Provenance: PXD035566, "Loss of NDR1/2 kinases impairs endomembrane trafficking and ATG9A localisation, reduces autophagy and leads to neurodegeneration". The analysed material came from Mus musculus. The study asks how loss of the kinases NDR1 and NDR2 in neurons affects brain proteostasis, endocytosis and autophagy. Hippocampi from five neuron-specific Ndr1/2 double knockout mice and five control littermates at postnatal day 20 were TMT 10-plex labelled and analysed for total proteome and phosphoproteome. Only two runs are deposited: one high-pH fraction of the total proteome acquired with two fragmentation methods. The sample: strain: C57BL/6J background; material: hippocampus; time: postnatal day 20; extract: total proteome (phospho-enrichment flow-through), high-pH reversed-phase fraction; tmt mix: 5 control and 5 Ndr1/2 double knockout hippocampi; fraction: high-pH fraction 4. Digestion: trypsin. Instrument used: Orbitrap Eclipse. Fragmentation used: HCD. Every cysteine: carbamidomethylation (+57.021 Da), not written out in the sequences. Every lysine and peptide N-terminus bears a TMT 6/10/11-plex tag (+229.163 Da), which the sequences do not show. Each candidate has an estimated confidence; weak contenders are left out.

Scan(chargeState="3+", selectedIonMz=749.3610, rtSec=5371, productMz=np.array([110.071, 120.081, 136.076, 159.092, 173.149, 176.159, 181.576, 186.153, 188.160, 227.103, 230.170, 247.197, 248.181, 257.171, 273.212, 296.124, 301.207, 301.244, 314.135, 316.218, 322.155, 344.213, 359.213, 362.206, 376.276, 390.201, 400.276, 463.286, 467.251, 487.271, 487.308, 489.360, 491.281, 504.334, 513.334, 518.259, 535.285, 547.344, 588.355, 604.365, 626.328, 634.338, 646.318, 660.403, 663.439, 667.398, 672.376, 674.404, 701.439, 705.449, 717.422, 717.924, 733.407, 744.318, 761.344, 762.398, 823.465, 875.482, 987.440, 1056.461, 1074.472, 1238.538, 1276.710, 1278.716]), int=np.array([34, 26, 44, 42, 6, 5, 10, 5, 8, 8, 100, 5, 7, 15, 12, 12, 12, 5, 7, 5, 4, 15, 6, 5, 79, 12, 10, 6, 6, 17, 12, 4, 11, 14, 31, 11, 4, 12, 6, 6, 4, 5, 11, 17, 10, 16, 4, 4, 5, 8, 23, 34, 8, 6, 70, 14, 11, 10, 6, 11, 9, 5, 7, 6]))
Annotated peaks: y1 376.28, y2 513.33, y2^2+ 257.17, y3 660.40, y4 823.47, b1 390.20, b2 518.26, b3 646.32, b4 761.34, b6 987.44, b7 1074.47, b4-17 744.32, b7-18 1056.46, a1 362.21, internal PE 227.10, internal PES-18 296.12, internal PES 314.14, immonium H 110.07, immonium F 120.08, immonium Y 136.08, immonium W 159.09, intact tag 230.17
Likeliest peptide: CQQDPESYWYFHK, probability 0.99
Mods: only the fixed ones
Chemical formula: C98[13C]8H146N22[15N]2O28S
Calculated mass: 2245.0668 Da
Error: -2.5 ppm
Intensity explained: 60%
Bond coverage: 10 of 12
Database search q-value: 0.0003
From protein: MMS19 nucleotide excision repair protein homolog (Mms19, Q9D071)
Position in protein: 610-622
Residues the ladder does not order: P5-E6, Y8-W9